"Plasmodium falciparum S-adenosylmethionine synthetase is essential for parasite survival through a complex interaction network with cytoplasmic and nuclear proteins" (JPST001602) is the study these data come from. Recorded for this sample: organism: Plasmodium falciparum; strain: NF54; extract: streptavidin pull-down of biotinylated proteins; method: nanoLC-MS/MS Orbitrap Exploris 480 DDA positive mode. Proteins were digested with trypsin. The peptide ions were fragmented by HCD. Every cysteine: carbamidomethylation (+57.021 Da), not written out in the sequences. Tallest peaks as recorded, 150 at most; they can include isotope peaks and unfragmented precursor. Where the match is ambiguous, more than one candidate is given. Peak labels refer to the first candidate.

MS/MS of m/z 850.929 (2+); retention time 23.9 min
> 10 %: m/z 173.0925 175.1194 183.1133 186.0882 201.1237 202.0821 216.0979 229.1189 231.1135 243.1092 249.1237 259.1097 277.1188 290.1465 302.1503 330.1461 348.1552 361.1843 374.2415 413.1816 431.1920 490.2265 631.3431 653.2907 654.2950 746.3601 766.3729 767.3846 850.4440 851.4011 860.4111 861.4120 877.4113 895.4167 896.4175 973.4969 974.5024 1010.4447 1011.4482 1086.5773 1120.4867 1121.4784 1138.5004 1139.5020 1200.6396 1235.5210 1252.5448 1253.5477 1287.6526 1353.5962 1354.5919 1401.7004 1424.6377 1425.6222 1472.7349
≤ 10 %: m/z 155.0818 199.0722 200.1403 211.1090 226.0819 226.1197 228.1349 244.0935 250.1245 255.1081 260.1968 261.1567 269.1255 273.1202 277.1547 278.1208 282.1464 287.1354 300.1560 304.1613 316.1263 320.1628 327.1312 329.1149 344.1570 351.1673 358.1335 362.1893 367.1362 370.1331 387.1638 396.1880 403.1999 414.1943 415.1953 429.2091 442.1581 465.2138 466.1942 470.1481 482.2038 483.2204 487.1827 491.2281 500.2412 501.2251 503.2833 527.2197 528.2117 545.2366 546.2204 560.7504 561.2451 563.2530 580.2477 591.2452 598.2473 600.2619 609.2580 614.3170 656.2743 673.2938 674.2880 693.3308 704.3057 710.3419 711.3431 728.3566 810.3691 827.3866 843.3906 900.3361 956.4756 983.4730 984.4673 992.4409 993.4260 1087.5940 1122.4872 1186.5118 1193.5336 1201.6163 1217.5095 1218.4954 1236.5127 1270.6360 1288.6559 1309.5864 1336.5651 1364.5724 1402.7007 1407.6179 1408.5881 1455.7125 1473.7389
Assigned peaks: 260.1968 y2 +IK, 374.2415 y3 +N, 503.2833 y4 +E, 631.3431 y5 +Q, 746.3601 y6 +D, 860.4111 y7 +N, 973.4969 y8 +L, 1086.5773 y9 +I, 1287.6526 y11 +SN, 1401.7004 y12 +N, 1472.7349 y13 +A, 229.1189 b2 +EV, 300.1560 b3 +A, 414.1943 b4 +N, 501.2251 b5 +S, 728.3566 b7 +NI, 614.3170 y5-NH3, 843.3906 y7-NH3, 956.4756 y8-NH3, 1270.6360 y11-NH3, 1455.7125 y13-NH3, 211.1090 b2-H2O, 282.1464 b3-H2O, 396.1880 b4-H2O, 483.2204 b5-H2O, 598.2473 b6-NH3, 710.3419 b7-H2O, 1424.6377 b13-NH3, 201.1237 a2, 255.1081 internal ANS-H2O, 273.1202 internal ANS, 316.1263 internal NSN, 358.1335 internal NDQ, 387.1638 internal ANSN, 429.2091 internal NSNI, 487.1827 internal NDQE, 711.3431 b7-H2O M+1, 861.4120 y7 M+1, 974.5024 y8 M+1, 1288.6559 y11 M+1, 1402.7007 y12 M+1, 1473.7389 y13 M+1
Best match: EVANSNILNDQENIK
ID confidence: 0.99
Also possible: n/a
PTMs: none; Formula: C70H117N21O28; Bonds covered: 12 of 14; Neutral mass: 1699.843 Da; Residues the ladder does not order: E1-V2, I14-K15